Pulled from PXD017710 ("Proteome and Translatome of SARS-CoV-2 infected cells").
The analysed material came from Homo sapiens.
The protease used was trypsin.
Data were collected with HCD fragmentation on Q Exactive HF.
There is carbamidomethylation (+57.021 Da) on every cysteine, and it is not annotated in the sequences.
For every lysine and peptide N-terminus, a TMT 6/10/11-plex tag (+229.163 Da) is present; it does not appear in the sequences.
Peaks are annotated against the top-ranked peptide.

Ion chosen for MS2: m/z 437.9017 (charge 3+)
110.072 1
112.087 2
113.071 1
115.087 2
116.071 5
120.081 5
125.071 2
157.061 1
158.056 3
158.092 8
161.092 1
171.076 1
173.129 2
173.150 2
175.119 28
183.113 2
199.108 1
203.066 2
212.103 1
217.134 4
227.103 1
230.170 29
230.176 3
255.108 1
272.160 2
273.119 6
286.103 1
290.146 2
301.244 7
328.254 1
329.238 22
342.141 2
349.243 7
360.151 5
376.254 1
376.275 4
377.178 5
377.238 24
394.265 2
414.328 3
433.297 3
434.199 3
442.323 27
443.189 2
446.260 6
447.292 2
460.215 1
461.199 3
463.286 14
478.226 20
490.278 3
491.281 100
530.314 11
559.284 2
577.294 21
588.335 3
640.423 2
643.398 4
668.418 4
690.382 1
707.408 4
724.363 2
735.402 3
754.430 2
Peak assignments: immonium R-NH3 112.087, immonium F 120.081, y1-NH3 158.092, y1 175.119, internal SD 203.066, internal NP 212.103, whole tag 230.170, y2-NH3 273.119, y2 290.146, a1 349.243, y3-NH3 360.151, y3 377.178, b1 377.238, y4-H2O 460.215, y4-NH3 461.199, a2 463.286, y4 478.226, b2 491.281, y5-H2O 559.284, y5 577.294, b3 588.335, a4 707.408, y6 724.363, b4 735.402
Leading candidate: FNPFVTSDR
Est. probability: 99%
PTMs: only the fixed ones | Formula: C57[13C]4H91N14[15N]O17 | Precursor error: +0.8 ppm | Matched intensity: 67%